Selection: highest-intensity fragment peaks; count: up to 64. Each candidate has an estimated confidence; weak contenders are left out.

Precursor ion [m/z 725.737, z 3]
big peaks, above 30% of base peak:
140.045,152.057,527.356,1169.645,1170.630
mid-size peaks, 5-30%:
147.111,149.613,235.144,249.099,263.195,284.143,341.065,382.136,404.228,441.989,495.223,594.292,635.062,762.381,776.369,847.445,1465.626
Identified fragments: y1+ 147.111, b2-H2O+ 249.099, b3+ 382.136, b4+ 495.223, y5+ 527.356, b5+ 594.292, b7-H2O+ 762.381, y10+ 1169.645
Shortlist:
* EHDLVVSLLPFNFHPLVAK (confidence 90%)
Modifications: none | Elemental formula: C104H159N25O26 | Monoisotopic mass: 2174.1888 Da | Cleavages seen: 6 of 18 | Protein: Saccharopine dehydrogenase (aass-1, U4PFH6) | Location: 574-592 | Species: Caenorhabditis elegans | Precursor neutral mass: 2174.189 Da | Order not shown by the fragments: E1-D3, V6-L9, P10-H14, P15-A18

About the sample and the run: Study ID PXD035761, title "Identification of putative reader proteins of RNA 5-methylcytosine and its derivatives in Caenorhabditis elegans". Organism: Caenorhabditis elegans. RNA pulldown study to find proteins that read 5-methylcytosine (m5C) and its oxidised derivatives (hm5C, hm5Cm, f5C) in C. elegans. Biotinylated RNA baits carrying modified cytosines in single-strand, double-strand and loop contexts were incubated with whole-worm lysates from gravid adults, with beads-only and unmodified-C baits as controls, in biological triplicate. Sample conditions: material: whole worm lysate, RNA bait pulldown; time: gravid adult; medium: NGM plates with E. coli HB101. Proteins were cut into peptides with trypsin. Instrument for these spectra: Q Exactive. Fragment peaks have been charge-reduced to 1+ wherever their charge could be determined.